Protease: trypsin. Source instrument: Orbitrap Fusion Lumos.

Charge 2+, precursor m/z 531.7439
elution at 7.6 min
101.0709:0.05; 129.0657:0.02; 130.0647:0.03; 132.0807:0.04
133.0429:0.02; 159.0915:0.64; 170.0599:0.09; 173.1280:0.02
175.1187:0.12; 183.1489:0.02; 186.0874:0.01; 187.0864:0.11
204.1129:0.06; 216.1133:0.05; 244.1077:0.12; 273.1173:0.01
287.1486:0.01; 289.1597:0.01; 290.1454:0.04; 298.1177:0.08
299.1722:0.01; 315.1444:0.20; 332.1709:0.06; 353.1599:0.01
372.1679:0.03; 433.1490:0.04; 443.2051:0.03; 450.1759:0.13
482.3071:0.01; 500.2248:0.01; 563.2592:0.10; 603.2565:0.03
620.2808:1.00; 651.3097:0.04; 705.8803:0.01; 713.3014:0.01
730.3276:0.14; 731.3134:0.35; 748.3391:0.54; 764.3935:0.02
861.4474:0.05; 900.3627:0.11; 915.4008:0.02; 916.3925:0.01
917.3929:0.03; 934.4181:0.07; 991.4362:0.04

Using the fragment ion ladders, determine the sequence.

Given a precursor m/z of 531.7439 and a charge of 2+, the neutral mass equals 1061.473 Da.

y series, read from the C-terminus, beginning at water plus a proton (19.018):
y1 175.1187: +156.1009 = R
y2 290.1454: +115.0267 = D
y3 450.1759: +160.0305 = C(+57.02)
y4 563.2592: +113.0833 = L/I
y5 620.2808: +57.0216 = G
y6 748.3391: +128.0583 = Q
y7 934.4181: +186.0790 = W
y8 991.4362: +57.0181 = G
Interval from the last y ion to the full peptide (MH+): 71.04 = A

We read the b series from the N-terminus, starting from a proton (1.007):
b? 129.0657: +128.0584 = a mass that would fit Q, or A + G
b? 315.1444: +186.0787 = W
b? 443.2051: +128.0607 = Q
b? 500.2248: +57.0197 = G

The sequence assigned to this spectrum is AGWQGLC[Carbamidomethyl]DR, and its computed mass is 1061.471 Da. These steps cannot tell L from I.

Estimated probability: 99%
Annotated peaks:
  620.2808 y5
  159.0915 imm(W)
  748.3391 y6
  731.3134 y6-NH3
  315.1444 b3
  730.3276 y6-H2O
  450.1759 y3
  175.1187 y1
  244.1077 internal GW
  563.2592 y4
  934.4181 y7
  216.1133 internal GW-CO
  101.0709 a2
  290.1454 y2
  433.1490 y3-NH3
  991.4362 y8
  443.2051 b4
  372.1679 internal GWQ
  603.2565 y5-NH3
  917.3929 y7-NH3
  129.0657 b2
  133.0429 imm(C(cam))
  500.2248 b5
  287.1486 a3
  299.1722 internal QGL
  273.1173 y2-NH3
  186.0874 internal QG